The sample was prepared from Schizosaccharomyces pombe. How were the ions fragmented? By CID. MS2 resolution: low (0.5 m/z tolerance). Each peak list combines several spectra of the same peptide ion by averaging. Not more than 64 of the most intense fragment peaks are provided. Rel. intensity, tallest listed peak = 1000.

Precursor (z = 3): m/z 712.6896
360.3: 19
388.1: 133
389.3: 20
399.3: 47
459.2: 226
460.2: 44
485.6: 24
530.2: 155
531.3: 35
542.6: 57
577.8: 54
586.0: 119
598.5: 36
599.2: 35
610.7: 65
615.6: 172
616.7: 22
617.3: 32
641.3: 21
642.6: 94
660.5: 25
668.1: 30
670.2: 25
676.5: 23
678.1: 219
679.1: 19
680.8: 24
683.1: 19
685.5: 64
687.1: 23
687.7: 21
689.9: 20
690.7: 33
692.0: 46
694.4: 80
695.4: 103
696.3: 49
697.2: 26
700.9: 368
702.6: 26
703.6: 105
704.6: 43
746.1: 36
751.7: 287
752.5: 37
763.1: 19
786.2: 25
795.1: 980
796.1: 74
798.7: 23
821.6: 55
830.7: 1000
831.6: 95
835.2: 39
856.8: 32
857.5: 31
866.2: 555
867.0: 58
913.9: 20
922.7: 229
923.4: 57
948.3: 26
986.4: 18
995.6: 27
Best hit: EYLAASFALSNGDRPHLM(+15.99)K
Certainty: firm, 99%
Elemental formula: C94H146N26O29S
Intensity explained: 66%
Taxon: Schizosaccharomyces pombe
Order not fixed by the main ion series: E1-Y2, S10-R14, P15-K19
What each peak is: 388.1: b3-H2O | 459.2: b4-H2O | 460.2: b4-H2O iso1 | 530.2: b5-H2O | 531.3: b5-H2O iso1 | 586.0: y10++ | 615.6: y17+++ | 617.3: b6-H2O | 641.3: y5 | 642.6: y11++ | 678.1: y12++ | 751.7: y13++ | 795.1: y14++ | 830.7: y15++ | 866.2: y16++ | 922.7: y17++